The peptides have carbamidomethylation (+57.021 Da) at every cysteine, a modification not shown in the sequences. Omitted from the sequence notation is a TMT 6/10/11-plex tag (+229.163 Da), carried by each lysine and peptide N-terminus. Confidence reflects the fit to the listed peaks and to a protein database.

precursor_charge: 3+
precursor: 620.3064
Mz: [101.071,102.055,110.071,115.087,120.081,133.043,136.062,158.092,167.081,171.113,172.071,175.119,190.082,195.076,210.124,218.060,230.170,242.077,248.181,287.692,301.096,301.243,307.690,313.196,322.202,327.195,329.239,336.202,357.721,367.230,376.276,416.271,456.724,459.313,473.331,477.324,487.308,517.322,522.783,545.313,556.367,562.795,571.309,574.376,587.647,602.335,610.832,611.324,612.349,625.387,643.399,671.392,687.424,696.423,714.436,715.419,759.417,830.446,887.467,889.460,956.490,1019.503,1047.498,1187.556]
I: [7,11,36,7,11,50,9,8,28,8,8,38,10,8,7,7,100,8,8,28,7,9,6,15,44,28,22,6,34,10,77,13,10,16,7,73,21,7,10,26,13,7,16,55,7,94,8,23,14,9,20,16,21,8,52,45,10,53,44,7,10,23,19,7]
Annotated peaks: 376.276 (y1), 477.324 (y2), 574.376 (y3), 287.692 (y3^2), 329.239 (b1), 416.271 (b2), 545.313 (b3), 602.335 (b4), 715.419 (b5), 830.446 (b6), 887.467 (b7), 1047.498 (b8), 459.313 (y2-H2O), 556.367 (y3-H2O), 643.399 (y4-H3PO4), 322.202 (y4-H3PO4^2), 714.436 (y5-H3PO4), 357.721 (y5-H3PO4^2), 1187.556 (b10-H3PO4), 301.243 (a1), 517.322 (a3), 687.424 (a5), 1019.503 (a8), 587.647 (parent-H3PO4^3), 171.113 (int GL), 218.060 (int GC), 102.055 (Imm-E), 133.043 (Imm-C(cam)), 230.170 (intact tag)
Rank 1: VSEGLDGCAS[+79.9663]PTK (prob. 99%)
PTMs: phosphorylation on S10
Calculated mass: 1857.8949 Da
Mass error: +1.3 ppm
Matched intensity: 69%
Bond coverage: 11 of 12
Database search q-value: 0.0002
Taxon: Rattus norvegicus

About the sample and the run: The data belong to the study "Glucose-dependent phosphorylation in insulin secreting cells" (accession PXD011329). Sample from Rattus norvegicus. Conditions of this sample: strain: INS-1E; material: cell lysate; medium: Krebs-Ringer bicarbonate HEPES buffer; extract: TiO2 phosphopeptide-enriched; multiplexed conditions: high glucose 16.7 mM and low glucose 2.5 mM at 5, 30 and 60 min. Enzyme: trypsin. These spectra were measured on LTQ Orbitrap Elite.